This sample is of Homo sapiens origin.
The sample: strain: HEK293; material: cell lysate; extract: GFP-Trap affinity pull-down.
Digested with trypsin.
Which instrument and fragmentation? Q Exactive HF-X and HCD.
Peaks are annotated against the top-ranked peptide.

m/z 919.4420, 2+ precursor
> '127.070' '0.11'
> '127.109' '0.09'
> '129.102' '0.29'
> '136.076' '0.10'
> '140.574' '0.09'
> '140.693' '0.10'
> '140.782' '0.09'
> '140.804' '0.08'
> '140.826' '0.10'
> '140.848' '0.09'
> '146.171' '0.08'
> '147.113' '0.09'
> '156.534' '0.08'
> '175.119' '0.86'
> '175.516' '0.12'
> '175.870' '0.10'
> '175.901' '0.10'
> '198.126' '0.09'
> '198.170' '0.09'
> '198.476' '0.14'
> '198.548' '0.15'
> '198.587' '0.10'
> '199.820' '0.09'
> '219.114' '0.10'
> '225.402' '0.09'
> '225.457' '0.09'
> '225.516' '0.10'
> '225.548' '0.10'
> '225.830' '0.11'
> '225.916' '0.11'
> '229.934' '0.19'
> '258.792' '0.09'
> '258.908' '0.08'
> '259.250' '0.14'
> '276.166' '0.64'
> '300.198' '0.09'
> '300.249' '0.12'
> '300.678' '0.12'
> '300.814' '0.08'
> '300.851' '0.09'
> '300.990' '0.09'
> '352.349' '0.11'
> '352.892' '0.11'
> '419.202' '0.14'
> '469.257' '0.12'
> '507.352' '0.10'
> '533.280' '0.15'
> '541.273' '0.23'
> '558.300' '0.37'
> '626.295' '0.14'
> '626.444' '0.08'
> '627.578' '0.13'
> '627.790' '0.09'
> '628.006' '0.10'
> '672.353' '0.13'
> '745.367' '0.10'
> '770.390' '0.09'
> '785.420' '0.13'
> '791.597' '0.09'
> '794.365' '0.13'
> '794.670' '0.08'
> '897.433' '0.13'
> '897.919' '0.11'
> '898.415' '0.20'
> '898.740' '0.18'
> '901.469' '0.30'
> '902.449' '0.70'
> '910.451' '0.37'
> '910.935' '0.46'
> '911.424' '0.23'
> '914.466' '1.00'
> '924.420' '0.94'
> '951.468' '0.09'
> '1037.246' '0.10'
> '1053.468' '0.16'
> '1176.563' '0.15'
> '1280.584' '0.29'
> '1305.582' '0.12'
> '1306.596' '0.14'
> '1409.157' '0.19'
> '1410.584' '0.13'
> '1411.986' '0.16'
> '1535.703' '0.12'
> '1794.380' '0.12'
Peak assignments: y1+ +R at 175.119 | y5+ at 558.300 | y6+ +N at 672.353 | y7+ +L at 785.420 | y8+ +E at 914.466 | y10+ +FD at 1176.563 | y11+ +E at 1305.582 | b2+ +AF at 219.114 | b5+ +TGR at 533.280 | b8+ +EFD at 924.420 | b9+ +E at 1053.468 | b11+ +LN at 1280.584 | b14+ +PSA at 1535.703 | y5-NH3+ at 541.273 | y8-NH3+ at 897.433 | parent-H2O++ at 910.451 | parent-NH3++ at 910.935 | y11+ isotope at 1306.596
Sequences that fit: {"AFTGREFDELNPSAQR": "high"}
PTMs: none | Calculated monoisotopic mass: 1836.8755 Da | Mass error: -3.3 ppm | Matched intensity: 40% | Backbone bonds with an ion: 9 of 15 | Precursor neutral mass: 1836.869 Da | Stretches of unproven order: A1-F2, T3-R5, F7-D8, P12-A14